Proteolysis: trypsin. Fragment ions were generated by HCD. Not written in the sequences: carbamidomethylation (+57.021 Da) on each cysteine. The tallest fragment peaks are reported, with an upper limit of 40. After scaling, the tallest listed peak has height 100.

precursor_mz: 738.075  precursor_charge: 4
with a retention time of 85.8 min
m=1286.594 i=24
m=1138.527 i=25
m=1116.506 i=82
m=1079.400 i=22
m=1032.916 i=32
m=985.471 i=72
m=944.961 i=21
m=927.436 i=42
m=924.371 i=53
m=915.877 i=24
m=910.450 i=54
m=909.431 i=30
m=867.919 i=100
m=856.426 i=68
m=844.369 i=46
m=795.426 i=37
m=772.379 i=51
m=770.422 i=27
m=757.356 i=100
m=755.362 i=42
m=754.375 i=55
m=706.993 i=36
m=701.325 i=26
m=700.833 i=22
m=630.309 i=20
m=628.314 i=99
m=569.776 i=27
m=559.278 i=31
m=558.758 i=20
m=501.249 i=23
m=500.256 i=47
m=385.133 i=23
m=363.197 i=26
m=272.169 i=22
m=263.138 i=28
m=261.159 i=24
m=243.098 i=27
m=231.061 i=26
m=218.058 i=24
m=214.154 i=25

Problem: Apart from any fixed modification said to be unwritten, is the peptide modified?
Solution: None to report.

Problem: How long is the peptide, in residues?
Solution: Length: 27 residues.

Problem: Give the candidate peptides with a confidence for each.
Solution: QILNSDTIGCCGDDNGLMEVEGAHTSR (confident)

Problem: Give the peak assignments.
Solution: 214.154 (a2); 218.058 (int GC); 231.061 (int DD); 363.197 (y3); 500.256 (y4); 558.758 (y10++); 628.314 (y6); 700.833 (y13++); 754.375 (b7-H2O); 755.362 (b7-NH3); 757.356 (y7); 772.379 (b7); 844.369 (y16++); 856.426 (y8); 915.877 (y17-NH3++); 924.371 (y17++); 985.471 (y9); 1032.916 (y19++); 1116.506 (y10)

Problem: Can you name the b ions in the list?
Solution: b7.

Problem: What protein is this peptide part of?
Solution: Protein virilizer homolog (VIRMA, Q69YN4), residues 1403 to 1429.

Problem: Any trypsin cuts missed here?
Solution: There are none.

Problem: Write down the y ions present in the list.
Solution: y3, y4, y6, y7, y8, y9, y10, y13, y16, y17 and y19.